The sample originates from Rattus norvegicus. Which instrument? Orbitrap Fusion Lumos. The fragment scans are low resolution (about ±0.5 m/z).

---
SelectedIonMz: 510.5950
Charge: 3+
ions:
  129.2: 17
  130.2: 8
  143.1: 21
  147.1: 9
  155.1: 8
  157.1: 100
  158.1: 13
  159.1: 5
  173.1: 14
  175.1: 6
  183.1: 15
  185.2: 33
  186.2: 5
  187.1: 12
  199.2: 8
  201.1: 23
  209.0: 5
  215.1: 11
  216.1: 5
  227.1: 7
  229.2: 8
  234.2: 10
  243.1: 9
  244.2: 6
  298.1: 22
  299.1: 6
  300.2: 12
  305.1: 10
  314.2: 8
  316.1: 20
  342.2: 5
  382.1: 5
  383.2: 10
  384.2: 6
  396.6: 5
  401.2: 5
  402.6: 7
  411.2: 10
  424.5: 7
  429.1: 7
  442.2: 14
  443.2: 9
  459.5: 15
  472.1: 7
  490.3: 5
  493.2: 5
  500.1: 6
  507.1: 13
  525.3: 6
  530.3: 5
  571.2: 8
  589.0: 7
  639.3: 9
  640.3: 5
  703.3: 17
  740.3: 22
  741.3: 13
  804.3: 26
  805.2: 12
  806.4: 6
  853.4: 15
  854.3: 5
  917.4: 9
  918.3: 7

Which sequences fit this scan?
{"ALEADLLTNM[Oxidation]HASK": "99%"}

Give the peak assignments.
[(147.1, "y1"), (234.2, "y2"), (305.1, "y3"), (442.2, "y4"), (703.3, "y6"), (804.3, "y7"), (402.6, "y7++"), (917.4, "y8"), (459.5, "y8++"), (185.2, "b2"), (314.2, "b3"), (500.1, "b5"), (571.2, "y5-H2O"), (157.1, "a2"), (805.2, "y7 13C")]

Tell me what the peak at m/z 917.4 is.
The peak at m/z 917.4 comes from y8, that is, the last 8 residues (LTNMHASK), charge 1+.

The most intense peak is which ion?
m/z 157.1, ion a2, the first 2 residues (AL), charge 1+, minus CO.